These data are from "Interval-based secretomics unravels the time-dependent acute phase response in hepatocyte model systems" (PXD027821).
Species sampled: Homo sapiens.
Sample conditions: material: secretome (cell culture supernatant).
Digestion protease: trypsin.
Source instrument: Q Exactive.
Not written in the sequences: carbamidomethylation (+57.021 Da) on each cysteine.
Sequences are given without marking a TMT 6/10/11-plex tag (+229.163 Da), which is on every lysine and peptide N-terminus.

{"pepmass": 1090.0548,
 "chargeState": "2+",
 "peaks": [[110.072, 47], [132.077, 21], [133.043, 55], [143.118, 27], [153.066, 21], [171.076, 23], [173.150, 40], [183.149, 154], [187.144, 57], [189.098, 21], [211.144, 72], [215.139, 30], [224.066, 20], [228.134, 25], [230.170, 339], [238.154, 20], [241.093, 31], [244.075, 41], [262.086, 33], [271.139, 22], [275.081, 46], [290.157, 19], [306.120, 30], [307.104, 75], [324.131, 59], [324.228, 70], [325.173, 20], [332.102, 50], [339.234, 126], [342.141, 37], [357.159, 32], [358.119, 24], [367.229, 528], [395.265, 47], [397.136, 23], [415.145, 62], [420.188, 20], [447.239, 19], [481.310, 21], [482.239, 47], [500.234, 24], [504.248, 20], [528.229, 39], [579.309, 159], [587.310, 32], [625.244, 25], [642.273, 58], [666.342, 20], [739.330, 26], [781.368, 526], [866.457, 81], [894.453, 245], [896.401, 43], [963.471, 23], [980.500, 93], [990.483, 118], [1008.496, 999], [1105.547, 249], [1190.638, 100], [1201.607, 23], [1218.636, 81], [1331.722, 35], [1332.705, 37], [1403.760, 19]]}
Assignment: HPDSDLNPILAVGNCTLN - 99%
Chemical formula: C90[13C]4H152N25[15N]O31S | Theoretical neutral mass: 2178.0942 Da | Precursor mass error: +0.4 ppm | Share of listed intensity explained: 84% | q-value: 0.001 | From protein: Aldehyde oxidase (AOX1, Q06278) | Organism: Homo sapiens | Peptide ends: one end was not made by the enzyme | Residues the ladder does not order: P2-D3, A11-N18
Annotated peaks:
367.229 → b1
579.309 → b3
666.342 → b4
781.368 → b5
894.453 → b6
1008.496 → b7
1105.547 → b8
1218.636 → b9
1331.722 → b10
228.134 → y2-H2O
990.483 → b7-H2O
1201.607 → b9-NH3
339.234 → a1
866.457 → a6
980.500 → a7
1190.638 → a9
183.149 → PI-CO internal
187.144 → TL-CO internal
211.144 → PI internal
215.139 → TL internal
244.075 → CT-H2O internal
262.086 → CT internal
271.139 → VGN internal
275.081 → NC internal
324.228 → PIL internal
332.102 → GNC internal
395.265 → PILA internal
415.145 → PDSD internal
528.229 → PDSDL internal
642.273 → PDSDLN internal
110.072 → immonium H
133.043 → immonium C(cam)
230.170 → cleaved tag